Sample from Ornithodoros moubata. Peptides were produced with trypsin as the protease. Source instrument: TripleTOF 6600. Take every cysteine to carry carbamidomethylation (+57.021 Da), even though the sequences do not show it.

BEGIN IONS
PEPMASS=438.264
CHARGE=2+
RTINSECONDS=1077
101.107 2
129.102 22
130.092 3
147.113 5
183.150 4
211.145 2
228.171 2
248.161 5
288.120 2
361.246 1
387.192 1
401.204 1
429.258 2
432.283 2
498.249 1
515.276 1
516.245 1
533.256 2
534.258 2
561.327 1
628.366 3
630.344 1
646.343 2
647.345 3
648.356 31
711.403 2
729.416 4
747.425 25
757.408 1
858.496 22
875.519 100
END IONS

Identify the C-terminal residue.
Lysine (K).

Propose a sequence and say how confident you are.
* KVSEALTK: secure, 99%

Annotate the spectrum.
101.107 a1 | 129.102 y1-H2O | 147.113 y1 | 211.145 b2-NH3 | 228.171 b2 | 248.161 y2 | 288.120 internal SEA | 361.246 y3 | 401.204 internal SEAL | 429.258 parent-H2O²⁺ | 432.283 y4 | 561.327 y5 | 628.366 b6 | 630.344 y6-H2O | 648.356 y6 | 711.403 b7-H2O | 729.416 b7 | 747.425 y7 | 875.519 parent